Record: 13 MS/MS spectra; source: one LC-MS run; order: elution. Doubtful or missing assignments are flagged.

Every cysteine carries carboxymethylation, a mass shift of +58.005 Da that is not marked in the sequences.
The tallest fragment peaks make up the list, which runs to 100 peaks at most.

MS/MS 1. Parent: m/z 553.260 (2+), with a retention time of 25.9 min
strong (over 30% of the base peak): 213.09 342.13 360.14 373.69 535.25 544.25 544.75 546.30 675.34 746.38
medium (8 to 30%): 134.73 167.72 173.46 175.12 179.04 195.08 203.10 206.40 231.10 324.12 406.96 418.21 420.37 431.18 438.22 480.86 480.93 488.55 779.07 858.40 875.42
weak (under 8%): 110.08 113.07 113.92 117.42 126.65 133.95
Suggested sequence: (+27.99)-TTEAEKNER
How sure: 0.85
PTMs: formylation on the N-terminus | Theoretical neutral mass: 1104.5047 Da
Peak identities: [(746.38, "y6"), (675.34, "y5"), (546.30, "y4"), (544.75, "parent-NH3(2+)"), (342.13, "b3-H2O"), (360.14, "b3"), (373.69, "y6(2+)"), (213.09, "b2-H2O"), (544.25, "parent-H2O(2+)"), (418.21, "y3"), (875.42, "y7"), (175.12, "y1"), (431.18, "b4"), (438.22, "y7(2+)"), (203.10, "a2"), (231.10, "b2"), (858.40, "y7-NH3")]

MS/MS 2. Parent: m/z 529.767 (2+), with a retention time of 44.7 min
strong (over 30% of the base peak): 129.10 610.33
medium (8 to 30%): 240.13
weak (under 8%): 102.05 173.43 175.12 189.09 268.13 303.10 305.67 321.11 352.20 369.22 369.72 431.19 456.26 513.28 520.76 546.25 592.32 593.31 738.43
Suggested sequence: (+27.99)-YEKPGSPPR
How sure: 0.90
PTMs: formylation on the N-terminus | Theoretical neutral mass: 1057.5193 Da
Peak identities: [(610.33, "y6"), (369.72, "y7(2+)"), (431.19, "b3-H2O"), (369.22, "y3"), (513.28, "y5"), (520.76, "parent-H2O(2+)"), (738.43, "y7"), (305.67, "y6(2+)"), (102.05, "immonium E"), (352.20, "y3-NH3"), (303.10, "b2-H2O"), (593.31, "y6-NH3"), (592.32, "y6-H2O"), (456.26, "y4"), (546.25, "b4"), (175.12, "y1"), (321.11, "b2")]

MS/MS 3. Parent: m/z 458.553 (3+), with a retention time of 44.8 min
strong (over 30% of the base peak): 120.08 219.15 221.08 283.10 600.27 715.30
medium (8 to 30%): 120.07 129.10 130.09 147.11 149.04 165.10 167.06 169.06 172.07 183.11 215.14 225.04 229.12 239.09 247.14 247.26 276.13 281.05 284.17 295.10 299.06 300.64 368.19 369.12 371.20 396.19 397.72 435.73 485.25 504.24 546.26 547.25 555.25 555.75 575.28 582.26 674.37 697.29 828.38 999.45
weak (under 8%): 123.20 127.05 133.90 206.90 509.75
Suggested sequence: VFQGNLDN(+0.98)NSHK
How sure: 0.90
Could also be: VFQGNLDNN(+0.98)SHK, 0.10
PTMs: deamidation on N8 | Theoretical neutral mass: 1372.6371 Da
Peak identities for the leading candidate: [(120.08, "immonium F"), (219.15, "a2"), (600.27, "y5"), (715.30, "y6"), (555.75, "y10-NH3(2+)"), (555.25, "y10-H2O(2+)"), (485.25, "y4"), (999.45, "y9"), (371.20, "y3"), (697.29, "y6-H2O"), (828.38, "y7"), (276.13, "int(FQ)"), (247.14, "b2"), (147.11, "y1"), (130.09, "y1-NH3"), (129.10, "y1-H2O"), (582.26, "y5-H2O"), (546.26, "b5"), (300.64, "y5(2+)"), (172.07, "int(GN)"), (284.17, "y2"), (229.12, "int(LD)")]

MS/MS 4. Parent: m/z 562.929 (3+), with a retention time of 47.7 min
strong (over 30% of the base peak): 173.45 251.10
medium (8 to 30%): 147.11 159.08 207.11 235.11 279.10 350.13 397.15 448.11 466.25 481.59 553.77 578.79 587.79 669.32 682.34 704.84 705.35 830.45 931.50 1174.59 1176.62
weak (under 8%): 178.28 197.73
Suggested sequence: DYAYS(+27.99)QTSGGRPGATK
How sure: 0.40
Peak identities: [(251.10, "a2"), (279.10, "b2"), (705.35, "y14(2+) 13C"), (830.45, "y9"), (704.84, "y14(2+)"), (931.50, "y10"), (578.79, "y12-H2O(2+)"), (587.79, "y12(2+)"), (1174.59, "y12"), (350.13, "b3"), (147.11, "y1"), (669.32, "y13(2+)"), (207.11, "int(YA-CO)"), (466.25, "y10(2+)"), (235.11, "int(YA)")]

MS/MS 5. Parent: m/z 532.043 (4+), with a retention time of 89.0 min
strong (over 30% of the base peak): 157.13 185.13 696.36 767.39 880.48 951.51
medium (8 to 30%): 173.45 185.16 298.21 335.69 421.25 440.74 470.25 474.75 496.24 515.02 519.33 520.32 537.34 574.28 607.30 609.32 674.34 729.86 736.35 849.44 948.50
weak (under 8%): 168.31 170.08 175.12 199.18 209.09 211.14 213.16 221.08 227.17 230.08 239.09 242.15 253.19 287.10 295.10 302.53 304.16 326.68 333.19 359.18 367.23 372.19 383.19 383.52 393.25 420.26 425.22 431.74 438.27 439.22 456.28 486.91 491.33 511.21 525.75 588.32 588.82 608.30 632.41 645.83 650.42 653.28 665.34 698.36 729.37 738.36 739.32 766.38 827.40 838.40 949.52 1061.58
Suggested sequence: QPLVVLQGN(+0.98)NIVLEHHASR
How sure: 0.75
Could also be: QPLVVLQGNN(+0.98)IVLEHHASR, 0.25
Peak identities for the leading candidate: [(674.34, "y12(2+)"), (474.75, "y8(2+)"), (537.34, "b5"), (729.86, "y13-NH3(2+)"), (849.44, "y7"), (519.33, "b5-H2O"), (520.32, "b5-NH3"), (948.50, "y8"), (607.30, "y5"), (421.25, "b4-NH3"), (736.35, "y6"), (470.25, "y4"), (425.22, "y7(2+)"), (588.82, "y10(2+) 13C"), (632.41, "b6-H2O"), (588.32, "y10(2+)"), (650.42, "b6"), (420.26, "b4-H2O"), (333.19, "y3"), (738.36, "y13(2+)"), (287.10, "int(GN(+0.98)N)"), (645.83, "y11(2+)"), (438.27, "b4"), (304.16, "y5(2+)"), (1061.58, "y9"), (729.37, "y13-H2O(2+)"), (665.34, "y12-H2O(2+)"), (175.12, "y1"), (209.09, "b2-NH3")]

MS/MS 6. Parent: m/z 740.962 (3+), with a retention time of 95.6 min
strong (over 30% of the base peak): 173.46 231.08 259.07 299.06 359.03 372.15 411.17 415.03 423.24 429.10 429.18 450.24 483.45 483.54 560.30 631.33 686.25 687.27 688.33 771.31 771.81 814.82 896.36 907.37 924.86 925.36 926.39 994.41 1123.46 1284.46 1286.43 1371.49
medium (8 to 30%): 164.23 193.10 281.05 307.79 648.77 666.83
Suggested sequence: CPIGYSGLSCESCDAHFTR picked at isotope +1
How sure: 0.99
PTMs: only the fixed ones | Theoretical neutral mass: 2218.8606 Da
Peak identities: [(814.82, "y14(2+)"), (1371.49, "y11"), (925.36, "y16(2+) 13C"), (631.33, "y5"), (994.41, "y8"), (231.08, "a2"), (423.24, "y3"), (686.25, "y11(2+)"), (924.86, "y16(2+)"), (560.30, "y4"), (907.37, "y7"), (1284.46, "y10"), (771.81, "y13(2+) 13C"), (1123.46, "y9"), (429.18, "b4"), (372.15, "b3"), (259.07, "b2"), (771.31, "y13(2+)"), (411.17, "b4-H2O"), (896.36, "y15(2+)")]

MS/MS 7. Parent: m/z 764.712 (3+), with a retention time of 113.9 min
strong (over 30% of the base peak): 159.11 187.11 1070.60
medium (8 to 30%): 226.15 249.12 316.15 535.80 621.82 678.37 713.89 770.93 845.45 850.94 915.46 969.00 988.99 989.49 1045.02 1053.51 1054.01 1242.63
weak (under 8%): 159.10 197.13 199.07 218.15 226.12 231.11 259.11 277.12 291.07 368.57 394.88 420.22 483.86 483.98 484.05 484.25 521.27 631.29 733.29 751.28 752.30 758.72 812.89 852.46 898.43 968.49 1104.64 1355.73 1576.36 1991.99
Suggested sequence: SVEFECLALGDPKPQVTWSK
How sure: 0.99
PTMs: only the fixed ones | Theoretical neutral mass: 2291.1144 Da | Peptide ends: one end was not made by the enzyme
Peak identities: [(159.11, "a2"), (1070.60, "y9"), (187.11, "b2"), (1054.01, "y18(2+) 13C"), (845.45, "y7"), (989.49, "y17(2+) 13C"), (1053.51, "y18(2+)"), (850.94, "y15(2+)"), (316.15, "b3"), (915.46, "y16(2+)"), (678.37, "y12(2+)"), (535.80, "y9(2+)"), (713.89, "y13(2+)"), (988.99, "y17(2+)"), (1242.63, "y11"), (249.12, "int(EF-CO)"), (621.82, "y11(2+)"), (226.15, "int(PK)"), (420.22, "y3"), (1355.73, "y12"), (521.27, "y4"), (277.12, "int(EF)"), (259.11, "int(EF-H2O)"), (291.07, "int(EC)"), (226.12, "int(PQ)")]

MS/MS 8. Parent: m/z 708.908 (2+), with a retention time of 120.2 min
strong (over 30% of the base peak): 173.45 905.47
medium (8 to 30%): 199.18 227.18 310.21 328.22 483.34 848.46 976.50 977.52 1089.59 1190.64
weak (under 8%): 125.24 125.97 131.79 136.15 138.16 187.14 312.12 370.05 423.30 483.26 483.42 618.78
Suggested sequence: IITLT(+27.99)GPTNAIFK
How sure: 0.20
Could also be: IITLTGPT(+27.99)NAIFK, 0.15
Peak identities for the leading candidate: [(976.50, "y9"), (227.18, "b2"), (1190.64, "y11"), (310.21, "b3-H2O"), (199.18, "a2"), (328.22, "b3"), (1089.59, "y10"), (423.30, "b4-H2O")]

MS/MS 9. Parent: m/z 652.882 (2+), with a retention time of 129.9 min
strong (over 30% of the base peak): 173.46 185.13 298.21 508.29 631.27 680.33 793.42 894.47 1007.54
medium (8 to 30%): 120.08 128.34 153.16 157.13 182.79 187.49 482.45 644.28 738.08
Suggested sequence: ALLLTLGN(+0.98)LGYR
How sure: 0.98
PTMs: deamidation on N8 | Theoretical neutral mass: 1303.7500 Da
Peak identities: [(894.47, "y8"), (680.33, "y6"), (298.21, "b3"), (1007.54, "y9"), (508.29, "y4"), (185.13, "b2"), (793.42, "y7"), (157.13, "a2")]

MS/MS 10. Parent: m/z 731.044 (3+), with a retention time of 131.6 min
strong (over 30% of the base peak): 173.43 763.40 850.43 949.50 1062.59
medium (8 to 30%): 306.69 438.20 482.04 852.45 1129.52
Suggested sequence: EINLSPDSSSVIVSGLM(+15.99)VAT(+27.99)K
How sure: 0.35
Peak identities: [(850.43, "y8"), (949.50, "y9"), (763.40, "y7"), (1062.59, "y10")]

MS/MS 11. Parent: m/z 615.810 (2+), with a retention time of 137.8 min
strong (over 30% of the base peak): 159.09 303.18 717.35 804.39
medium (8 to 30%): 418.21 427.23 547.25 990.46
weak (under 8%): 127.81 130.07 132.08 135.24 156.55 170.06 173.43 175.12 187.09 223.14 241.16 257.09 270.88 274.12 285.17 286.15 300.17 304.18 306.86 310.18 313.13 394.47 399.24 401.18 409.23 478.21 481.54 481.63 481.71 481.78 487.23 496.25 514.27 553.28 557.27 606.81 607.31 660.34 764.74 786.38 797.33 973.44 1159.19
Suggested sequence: (+27.99)-VLWSGLEDQR
How sure: 0.90
PTMs: formylation on the N-terminus | Theoretical neutral mass: 1229.6041 Da
Peak identities: [(159.09, "immonium W"), (804.39, "y7"), (717.35, "y6"), (303.18, "y2"), (990.46, "y8"), (547.25, "y4"), (427.23, "b3"), (418.21, "y3"), (241.16, "b2"), (660.34, "y5"), (487.23, "y8-NH3(2+)"), (553.28, "b5-H2O"), (274.12, "int(WS)"), (607.31, "parent-H2O(2+) 13C"), (786.38, "y7-H2O"), (175.12, "y1"), (286.15, "y2-NH3"), (223.14, "b2-H2O"), (300.17, "int(LW)"), (606.81, "parent-H2O(2+)"), (401.18, "y3-NH3"), (514.27, "b4"), (973.44, "y8-NH3"), (399.24, "a3"), (285.17, "y2-H2O")]

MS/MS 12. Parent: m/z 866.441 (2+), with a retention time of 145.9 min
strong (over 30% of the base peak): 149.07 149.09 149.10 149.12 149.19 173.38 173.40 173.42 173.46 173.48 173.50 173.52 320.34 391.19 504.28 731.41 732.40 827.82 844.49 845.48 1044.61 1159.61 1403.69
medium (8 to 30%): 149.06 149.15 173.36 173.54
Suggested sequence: GLGTDEDSILNLLTS(+27.99)R
How sure: 0.30
Could also be: GLGTDEDSILNLLT(+27.99)SR, 0.10
Peak identities for the leading candidate: [(844.49, "y7"), (1159.61, "y10"), (1044.61, "y9"), (731.41, "y6"), (1403.69, "y12"), (391.19, "y3"), (504.28, "y4")]

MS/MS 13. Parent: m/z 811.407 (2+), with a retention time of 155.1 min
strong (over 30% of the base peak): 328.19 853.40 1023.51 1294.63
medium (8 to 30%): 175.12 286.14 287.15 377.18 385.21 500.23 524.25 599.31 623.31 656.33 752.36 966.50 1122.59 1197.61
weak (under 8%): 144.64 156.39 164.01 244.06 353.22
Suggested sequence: (+27.99)-SVLGDVGITEVFSDR
How sure: 0.90
PTMs: formylation on the N-terminus | Theoretical neutral mass: 1620.7995 Da
Peak identities: [(1023.51, "y9"), (853.40, "y7"), (328.19, "b3"), (1294.63, "y12"), (286.14, "int(LGD)"), (1122.59, "y10"), (500.23, "b5"), (524.25, "y4"), (966.50, "y8"), (656.33, "b7"), (377.18, "y3"), (385.21, "b4"), (623.31, "y5"), (752.36, "y6"), (599.31, "b6"), (175.12, "y1")]

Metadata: The sample originates from Mus musculus. EV proteins from 200 ml conditioned medium; 20 µg in-gel stacking, DTT reduction, alkylation, trypsin; C18 nanoLC 3 h gradient; Orbitrap Fusion DDA, MS1 120k, HCD 15k, top speed. Proteins were digested with trypsin. MS used: Orbitrap Fusion.